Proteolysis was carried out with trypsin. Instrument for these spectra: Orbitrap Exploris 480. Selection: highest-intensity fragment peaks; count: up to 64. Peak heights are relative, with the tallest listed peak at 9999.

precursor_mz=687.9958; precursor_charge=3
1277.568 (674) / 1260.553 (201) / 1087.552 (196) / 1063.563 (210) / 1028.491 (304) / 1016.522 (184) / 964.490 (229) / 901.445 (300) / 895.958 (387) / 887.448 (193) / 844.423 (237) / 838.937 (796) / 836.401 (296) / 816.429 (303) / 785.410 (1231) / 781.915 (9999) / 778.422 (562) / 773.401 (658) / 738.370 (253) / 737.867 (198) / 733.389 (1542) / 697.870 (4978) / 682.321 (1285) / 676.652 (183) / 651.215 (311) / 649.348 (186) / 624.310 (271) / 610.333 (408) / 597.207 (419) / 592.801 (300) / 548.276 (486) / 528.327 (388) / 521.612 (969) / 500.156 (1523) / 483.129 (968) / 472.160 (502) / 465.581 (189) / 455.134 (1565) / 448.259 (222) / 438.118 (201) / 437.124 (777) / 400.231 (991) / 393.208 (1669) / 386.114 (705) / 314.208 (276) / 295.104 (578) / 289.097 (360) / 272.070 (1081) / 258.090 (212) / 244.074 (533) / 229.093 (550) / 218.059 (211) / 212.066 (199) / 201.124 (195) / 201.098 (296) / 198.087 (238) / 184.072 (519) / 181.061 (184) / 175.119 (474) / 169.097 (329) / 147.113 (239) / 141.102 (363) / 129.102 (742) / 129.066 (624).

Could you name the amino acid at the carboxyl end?
Arginine [R].

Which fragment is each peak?
141.102 → int. PA-CO
169.097 → int. PA
175.119 → y1
201.098 → int. NN-CO
229.093 → int. NN
244.074 → a2
258.090 → int. PC(cam)
272.070 → b2
386.114 → b3
393.208 → y7++
400.231 → y4
472.160 → a4
483.129 → b4-NH3
500.156 → b4
528.327 → y5
592.801 → y11++
597.207 → b5
610.333 → int. PLRGGE
649.348 → y12++
651.215 → b6-NH3
682.321 → precursor-NH3+++
697.870 → y13++
733.389 → y14++
773.401 → y15-NH3++
781.915 → y15++
785.410 → y7
838.937 → y16++
887.448 → y17-NH3++
895.958 → y17++
1028.491 → y10
1260.553 → b12-NH3
1277.568 → b12

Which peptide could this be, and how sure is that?
1) (pyro)-QC(cam)NNPAPLRGGEPC(cam)KGPAR: 99%